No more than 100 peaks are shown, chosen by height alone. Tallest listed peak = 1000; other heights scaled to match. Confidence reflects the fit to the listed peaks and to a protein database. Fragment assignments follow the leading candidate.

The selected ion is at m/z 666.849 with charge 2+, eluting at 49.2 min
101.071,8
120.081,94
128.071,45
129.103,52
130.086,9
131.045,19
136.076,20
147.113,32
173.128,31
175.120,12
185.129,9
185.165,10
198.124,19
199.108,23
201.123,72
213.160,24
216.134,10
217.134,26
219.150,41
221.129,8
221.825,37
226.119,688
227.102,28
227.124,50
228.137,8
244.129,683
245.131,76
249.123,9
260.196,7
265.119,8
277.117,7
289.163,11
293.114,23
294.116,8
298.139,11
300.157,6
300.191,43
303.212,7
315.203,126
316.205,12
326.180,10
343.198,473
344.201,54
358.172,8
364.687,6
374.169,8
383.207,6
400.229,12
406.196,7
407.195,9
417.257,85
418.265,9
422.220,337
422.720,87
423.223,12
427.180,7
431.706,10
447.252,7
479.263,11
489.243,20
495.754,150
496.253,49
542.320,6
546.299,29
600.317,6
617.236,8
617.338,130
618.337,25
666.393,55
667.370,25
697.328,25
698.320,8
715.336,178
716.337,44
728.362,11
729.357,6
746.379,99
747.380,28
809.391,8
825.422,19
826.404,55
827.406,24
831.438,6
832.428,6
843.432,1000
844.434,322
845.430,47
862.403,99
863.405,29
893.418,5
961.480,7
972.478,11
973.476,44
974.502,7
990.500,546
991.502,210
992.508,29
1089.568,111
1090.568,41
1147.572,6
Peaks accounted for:
  147.113 y1 +K
  303.212 y2 +R
  417.257 y3 +N
  546.299 y4 +E
  617.338 y5 +A
  746.379 y6 +E
  843.432 y7 +P
  422.220 y7++
  990.500 y8 +F
  495.754 y8++
  1089.568 y9 +V
  131.045 b1 +[Carbamyl]-S
  244.129 b2 +L
  343.198 b3 +V
  129.103 y1-H2O
  130.086 y1-NH3
  400.229 y3-NH3
  728.362 y6-H2O
  364.687 y6-H2O++
  825.422 y7-H2O
  826.404 y7-NH3
  973.476 y8-NH3
  226.119 b2-H2O
  216.134 a2
  315.203 a3
  185.165 int LV-CO
  199.108 int PE-CO
  213.160 int LV
  227.102 int PE
  298.139 int PEA
  374.169 int FPE
  427.180 int PEAE
  697.328 int PEAENR
  120.081 imm(F)
  227.124 b2-H2O isotope
  245.131 b2 isotope
  316.205 a3 isotope
  344.201 b3 isotope
  422.720 y7++ isotope
  423.223 y7++ 2nd isotope
  496.253 y8++ isotope
  618.337 y5 isotope
  747.380 y6 isotope
  827.406 y7-NH3 isotope
  844.434 y7 isotope
  845.430 y7 2nd isotope
  991.502 y8 isotope
  992.508 y8 2nd isotope
  1090.568 y9 isotope
Hits:
#1 [Carbamyl]-SLVFPEAENRK, very high, 99%
Chemical formula: C58H93N17O19 | Calculated monoisotopic mass: 1331.6834 Da | Intensity explained: 85% | Taxon: Homo sapiens | Order not shown by the fragments: none

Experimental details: Species sampled: Homo sapiens. Conditions of this sample: material: liver tissue; method: LC-MS/MS, Q Exactive HF. Protease: trypsin. These are HCD spectra.